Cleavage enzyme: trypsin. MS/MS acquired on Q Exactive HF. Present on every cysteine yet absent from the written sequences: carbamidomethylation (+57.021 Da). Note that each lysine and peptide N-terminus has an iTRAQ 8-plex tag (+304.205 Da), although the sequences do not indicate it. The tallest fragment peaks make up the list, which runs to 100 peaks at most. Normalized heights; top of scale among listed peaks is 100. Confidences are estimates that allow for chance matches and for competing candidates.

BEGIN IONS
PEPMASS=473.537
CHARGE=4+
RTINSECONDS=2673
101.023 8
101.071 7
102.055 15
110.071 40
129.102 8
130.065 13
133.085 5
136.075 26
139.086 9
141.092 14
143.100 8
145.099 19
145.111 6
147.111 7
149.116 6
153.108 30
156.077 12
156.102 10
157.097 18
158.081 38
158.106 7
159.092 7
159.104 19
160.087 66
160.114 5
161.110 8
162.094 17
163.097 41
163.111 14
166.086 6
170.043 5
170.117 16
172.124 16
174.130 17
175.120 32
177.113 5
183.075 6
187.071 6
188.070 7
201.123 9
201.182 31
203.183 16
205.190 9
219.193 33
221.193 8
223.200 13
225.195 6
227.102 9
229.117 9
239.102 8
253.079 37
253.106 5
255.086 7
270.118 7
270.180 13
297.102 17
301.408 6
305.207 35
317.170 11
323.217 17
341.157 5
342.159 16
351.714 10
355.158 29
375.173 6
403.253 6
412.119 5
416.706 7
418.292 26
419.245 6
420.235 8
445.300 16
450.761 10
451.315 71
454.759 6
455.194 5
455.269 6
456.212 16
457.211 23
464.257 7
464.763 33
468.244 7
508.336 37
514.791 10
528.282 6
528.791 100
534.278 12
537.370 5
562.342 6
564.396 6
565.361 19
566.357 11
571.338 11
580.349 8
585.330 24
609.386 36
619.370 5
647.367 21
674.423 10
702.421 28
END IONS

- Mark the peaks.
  [(528.791, "b6++"), (451.315, "y1"), (110.071, "immonium H"), (508.336, "y2"), (609.386, "y3"), (464.763, "b5++"), (355.158, "int PEQ"), (702.421, "b3"), (418.292, "b1"), (585.330, "b7++"), (565.361, "b2"), (102.055, "immonium E"), (674.423, "a3"), (351.714, "b3++"), (101.071, "immonium Q"), (468.244, "int PEQL"), (537.370, "a2")]

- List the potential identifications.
  LFHPEQLITGK - 99%

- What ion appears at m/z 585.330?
  Ion: b7++. m/z: 585.330. Corresponds to the first 7 residues (LFHPEQL), charge 2+.

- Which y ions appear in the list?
  y1, y2 and y3.

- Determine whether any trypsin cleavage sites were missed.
  Count: 0.